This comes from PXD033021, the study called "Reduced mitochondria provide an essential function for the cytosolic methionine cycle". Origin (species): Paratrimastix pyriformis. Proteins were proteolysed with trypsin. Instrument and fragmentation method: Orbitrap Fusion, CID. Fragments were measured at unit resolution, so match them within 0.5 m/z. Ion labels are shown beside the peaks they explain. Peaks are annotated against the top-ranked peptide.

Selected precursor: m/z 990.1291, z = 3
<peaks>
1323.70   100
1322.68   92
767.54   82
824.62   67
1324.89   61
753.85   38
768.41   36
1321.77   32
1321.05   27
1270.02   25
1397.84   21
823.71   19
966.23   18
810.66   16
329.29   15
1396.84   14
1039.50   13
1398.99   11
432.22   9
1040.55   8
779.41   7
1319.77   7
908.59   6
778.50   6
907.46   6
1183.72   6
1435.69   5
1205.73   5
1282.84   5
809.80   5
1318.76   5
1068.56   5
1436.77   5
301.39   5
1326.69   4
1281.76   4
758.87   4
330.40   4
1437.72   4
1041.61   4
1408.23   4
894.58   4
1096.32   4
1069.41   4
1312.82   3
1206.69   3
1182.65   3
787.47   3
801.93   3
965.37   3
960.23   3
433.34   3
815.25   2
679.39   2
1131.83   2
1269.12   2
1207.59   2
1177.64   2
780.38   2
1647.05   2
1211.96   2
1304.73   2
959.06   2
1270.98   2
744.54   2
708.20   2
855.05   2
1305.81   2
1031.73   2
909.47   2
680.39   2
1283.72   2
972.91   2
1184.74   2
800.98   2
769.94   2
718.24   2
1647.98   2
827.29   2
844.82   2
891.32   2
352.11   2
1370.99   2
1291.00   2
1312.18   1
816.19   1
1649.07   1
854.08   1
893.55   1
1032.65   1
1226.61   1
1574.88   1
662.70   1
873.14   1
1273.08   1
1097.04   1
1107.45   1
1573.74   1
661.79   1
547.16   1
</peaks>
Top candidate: unknown
Observed mass: 2967.365 Da